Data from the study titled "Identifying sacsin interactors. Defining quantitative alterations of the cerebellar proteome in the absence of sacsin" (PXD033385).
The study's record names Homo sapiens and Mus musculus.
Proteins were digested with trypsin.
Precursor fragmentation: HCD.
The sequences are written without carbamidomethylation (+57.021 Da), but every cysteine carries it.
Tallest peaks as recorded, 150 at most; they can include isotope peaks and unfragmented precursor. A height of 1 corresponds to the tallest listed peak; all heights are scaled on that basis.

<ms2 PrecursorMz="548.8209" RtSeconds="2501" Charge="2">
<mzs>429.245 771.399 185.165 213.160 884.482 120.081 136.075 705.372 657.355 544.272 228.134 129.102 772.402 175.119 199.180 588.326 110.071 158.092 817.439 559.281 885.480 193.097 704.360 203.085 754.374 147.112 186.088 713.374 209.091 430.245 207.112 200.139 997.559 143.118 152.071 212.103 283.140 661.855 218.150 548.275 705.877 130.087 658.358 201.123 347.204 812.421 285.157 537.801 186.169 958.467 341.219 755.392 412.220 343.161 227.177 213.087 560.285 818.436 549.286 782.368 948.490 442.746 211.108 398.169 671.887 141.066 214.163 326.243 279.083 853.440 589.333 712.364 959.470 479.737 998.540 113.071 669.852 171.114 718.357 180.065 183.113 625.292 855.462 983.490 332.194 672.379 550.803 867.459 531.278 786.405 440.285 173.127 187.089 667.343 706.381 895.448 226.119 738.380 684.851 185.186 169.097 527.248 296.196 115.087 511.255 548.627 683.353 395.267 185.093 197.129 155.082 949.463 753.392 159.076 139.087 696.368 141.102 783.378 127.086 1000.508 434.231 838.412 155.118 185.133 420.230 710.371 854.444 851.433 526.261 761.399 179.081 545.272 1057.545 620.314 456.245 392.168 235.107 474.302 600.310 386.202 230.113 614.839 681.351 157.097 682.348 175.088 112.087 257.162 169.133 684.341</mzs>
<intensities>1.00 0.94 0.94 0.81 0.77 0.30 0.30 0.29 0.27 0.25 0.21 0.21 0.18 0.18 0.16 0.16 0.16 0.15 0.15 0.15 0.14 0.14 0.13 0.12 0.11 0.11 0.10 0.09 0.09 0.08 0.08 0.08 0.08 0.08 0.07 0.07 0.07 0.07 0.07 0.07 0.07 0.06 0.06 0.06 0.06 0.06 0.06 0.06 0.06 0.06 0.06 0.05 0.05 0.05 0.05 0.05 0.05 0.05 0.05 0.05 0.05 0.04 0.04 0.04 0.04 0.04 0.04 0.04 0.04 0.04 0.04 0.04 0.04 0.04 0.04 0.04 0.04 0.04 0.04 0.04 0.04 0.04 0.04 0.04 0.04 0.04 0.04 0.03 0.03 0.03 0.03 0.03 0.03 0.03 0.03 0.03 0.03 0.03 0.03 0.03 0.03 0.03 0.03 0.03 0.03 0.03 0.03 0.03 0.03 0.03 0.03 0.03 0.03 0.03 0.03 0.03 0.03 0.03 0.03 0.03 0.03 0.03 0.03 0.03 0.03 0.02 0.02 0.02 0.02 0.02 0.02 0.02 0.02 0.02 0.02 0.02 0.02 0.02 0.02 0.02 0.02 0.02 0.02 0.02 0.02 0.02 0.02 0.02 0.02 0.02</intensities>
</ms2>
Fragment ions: 147.11 -> y(1) +K; 218.15 -> y(2) +A; 332.19 -> y(3) +N; 429.25 -> y(4) +P; 544.27 -> y(5) +D; 657.36 -> y(6) +I; 771.40 -> y(7) +N; 386.20 -> y(7)++; 884.48 -> y(8) +I; 442.75 -> y(8)++; 997.56 -> y(9) +L; 213.16 -> b(2) +VL; 326.24 -> b(3) +I; 440.29 -> b(4) +N; 129.10 -> y(1)-H2O; 130.09 -> y(1)-NH3; 200.14 -> y(2)-H2O; 201.12 -> y(2)-NH3; 412.22 -> y(4)-NH3; 526.26 -> y(5)-H2O; 527.25 -> y(5)-NH3; 753.39 -> y(7)-H2O; 754.37 -> y(7)-NH3; 867.46 -> y(8)-NH3; 434.23 -> y(8)-NH3++; 185.17 -> a(2); 158.09 -> int NA-CO; 185.09 -> int DP-CO; 186.09 -> int NA; 199.18 -> int LI-CO; 212.10 -> int PN; 213.09 -> int DP; 227.18 -> int LI; 228.13 -> int IN; 283.14 -> int PNA; 341.22 -> int LIN; 343.16 -> int NID; 398.17 -> int DPNA; 456.25 -> int INID; 186.17 -> a(2) M+1; 187.09 -> int NA M+1; 214.16 -> b(2) M+1; 430.25 -> y(4) M+1; 545.27 -> y(5) M+1; 658.36 -> y(6) M+1; 772.40 -> y(7) M+1; 885.48 -> y(8) M+1
Ranking:
1) VLINIDPNAK (almost certain, 99%)
Formula: C49H85N13O15 | Matched intensity: 59% | Bonds covered: 9 of 9 | Neutral mass: 1095.627 Da | Cleavage: one end was not made by the enzyme | Order not shown by the fragments: none